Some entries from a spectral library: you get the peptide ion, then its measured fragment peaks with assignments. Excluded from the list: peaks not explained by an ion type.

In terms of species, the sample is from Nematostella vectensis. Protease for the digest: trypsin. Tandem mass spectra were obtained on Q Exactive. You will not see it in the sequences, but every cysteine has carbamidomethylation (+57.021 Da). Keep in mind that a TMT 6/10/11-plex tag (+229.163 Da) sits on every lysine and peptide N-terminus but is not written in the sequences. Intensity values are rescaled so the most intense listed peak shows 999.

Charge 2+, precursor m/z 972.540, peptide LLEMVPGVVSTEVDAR
1698.91[38] b14
1601.81[129] y15
1488.73[110] y14
1359.69[121] y13
1228.65[111] y12
1167.70[34] b9
1129.58[630] y11
1111.57[35] y11-H2O
1068.63[62] b8
1032.53[40] y10
969.56[46] b7
876.44[33] y8
815.49[493] b5
787.49[101] a5
716.42[630] b4
688.42[78] a4
585.38[521] b3
557.38[62] a3
460.25[60] y4
456.34[197] b2
428.34[34] a2
361.18[32] y3
353.22[49] internal VPGV
343.25[376] b1
315.26[175] a1
254.15[57] internal VPG
246.15[999] y2
230.17[395] whole tag
229.13[47] y2-NH3
175.12[178] y1
158.09[44] y1-NH3
155.08[32] internal PG
Probability correct: 0.99

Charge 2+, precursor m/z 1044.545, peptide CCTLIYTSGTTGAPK
1324.73[76] y11
1211.65[120] y10
1141.56[79] b7
1048.58[90] y9
1040.51[125] b6
947.53[92] y8
877.44[390] b5
764.36[442] b4
736.36[124] a4
702.43[82] y5
651.28[255] b3
601.39[125] y4
550.23[109] b2
473.33[999] y2
390.20[135] b1
376.27[216] y1
362.20[84] a1
230.17[800] whole tag
Probability correct: 0.99

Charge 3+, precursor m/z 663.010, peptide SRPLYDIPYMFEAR
1741.86[27] b12
1612.82[30] b11
1465.75[85] b10
1437.76[30] a10
1334.71[173] b9
1306.72[37] a9
1171.65[93] b8
1074.60[112] b7
1026.49[149] y8
961.52[999] b6
944.49[114] b6-NH3
943.51[30] b6-H2O
913.41[334] y7
816.36[107] y6
666.41[86] b4-NH3
653.30[91] y5
553.32[56] b3-NH3
522.26[46] y4
473.30[47] b2
456.27[74] b2-NH3
392.16[41] internal PYM
277.11[27] internal FE
261.12[85] internal PY
246.15[313] y2
233.13[83] internal PY-CO
230.17[47] whole tag
229.13[44] y2-NH3
175.12[184] y1
158.09[60] y1-NH3
136.07[135] Y immonium
120.08[112] F immonium
112.09[36] R-NH3 immonium
104.05[53] M immonium
Probability correct: 0.99

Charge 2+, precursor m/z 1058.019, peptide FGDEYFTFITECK
1349.64[42] b9
1274.65[45] y8
1236.56[71] b8
1218.55[34] b8-H2O
1208.57[36] a8
1127.58[82] y7
1089.49[100] b7
1071.48[48] b7-H2O
1026.53[80] y6
988.45[108] b6
960.45[64] a6
879.47[100] y5
841.38[159] b5
813.39[80] a5
766.39[258] y4
678.32[223] b4
665.34[120] y3
650.33[60] a4
549.28[531] b3
536.30[258] y2
434.25[67] b2
377.23[145] b1
376.27[200] y1
349.24[93] a1
230.17[999] whole tag
120.08[100] F immonium
Probability correct: 0.99

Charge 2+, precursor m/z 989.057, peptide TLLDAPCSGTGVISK
1533.81[72] y13
1514.80[40] b13
1420.72[108] y12
1401.72[65] b12
1305.70[297] y11
1302.65[46] b11
1234.66[424] y10
1137.61[55] y9
977.58[82] y8
890.55[81] y7
833.53[40] y6
743.45[449] b5
732.48[92] y5
715.45[46] y5-NH3
672.41[999] b4
576.39[195] y3
557.38[173] b3
463.31[275] y2
444.30[264] b2
416.31[74] a2
376.27[200] y1
331.22[243] b1
303.22[50] a1
230.17[607] whole tag
Probability correct: 0.99

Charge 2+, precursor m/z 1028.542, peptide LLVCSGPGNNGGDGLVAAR
1713.83[234] y18
1600.74[257] y17
1484.64[60] y16-NH3
1470.72[196] b13
1341.64[254] y15
1254.61[220] y14
1197.59[217] y13
1127.61[67] b9
859.49[194] b6
815.43[89] y9
802.47[150] b5
715.43[253] b4
687.44[89] a4
586.36[999] y6
555.40[464] b3
527.41[80] a3
456.34[770] b2
428.34[95] a2
343.25[749] b1
317.19[86] y3
315.26[300] a1
300.17[66] y3-NH3
230.17[785] whole tag
175.12[353] y1
Probability correct: 0.99